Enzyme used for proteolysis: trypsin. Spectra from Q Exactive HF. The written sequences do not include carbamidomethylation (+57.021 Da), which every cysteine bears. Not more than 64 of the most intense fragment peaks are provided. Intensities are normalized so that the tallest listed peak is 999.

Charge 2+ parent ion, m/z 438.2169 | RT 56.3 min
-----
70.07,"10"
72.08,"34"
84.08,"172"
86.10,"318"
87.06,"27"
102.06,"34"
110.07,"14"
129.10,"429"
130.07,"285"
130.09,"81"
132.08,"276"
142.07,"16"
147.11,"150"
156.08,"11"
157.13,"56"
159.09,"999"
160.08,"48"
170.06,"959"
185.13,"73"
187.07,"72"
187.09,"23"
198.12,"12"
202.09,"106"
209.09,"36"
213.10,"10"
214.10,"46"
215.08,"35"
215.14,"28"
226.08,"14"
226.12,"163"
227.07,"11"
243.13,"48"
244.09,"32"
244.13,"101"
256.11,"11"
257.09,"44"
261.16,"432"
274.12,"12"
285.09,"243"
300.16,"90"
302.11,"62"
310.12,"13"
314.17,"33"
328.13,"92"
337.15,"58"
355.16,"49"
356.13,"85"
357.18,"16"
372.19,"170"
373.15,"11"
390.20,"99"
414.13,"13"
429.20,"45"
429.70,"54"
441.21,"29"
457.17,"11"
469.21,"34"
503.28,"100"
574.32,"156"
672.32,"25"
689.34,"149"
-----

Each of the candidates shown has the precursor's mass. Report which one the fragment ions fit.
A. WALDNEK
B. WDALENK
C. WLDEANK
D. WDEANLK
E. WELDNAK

The answer is B.

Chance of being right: 99%
Peak labels: Imm-W = 159.09; y2 = 261.16; y1-H2O = 129.10; Imm-L/I = 86.10; Imm-K-NH3 = 84.08; y3-H2O = 372.19; y5 = 574.32; y1 = 147.11; y6 = 689.34; y2-NH3 = 244.13; y4 = 503.28; y3 = 390.20; int(DAL) = 300.16; y1-NH3 = 130.09; int(AL) = 185.13; int(DA) = 187.07; b2 = 302.11; int(AL-CO) = 157.13; precursor-NH3(2+) = 429.70; int(LE) = 243.13; int(DALE) = 429.20; Imm-E = 102.06; int(ALE) = 314.17; int(EN) = 244.09; int(LE-CO) = 215.14; Imm-N = 87.06; y6-NH3 = 672.32; int(LEN) = 357.18; int(EN-H2O) = 226.08; a2 = 274.12; b3 = 373.15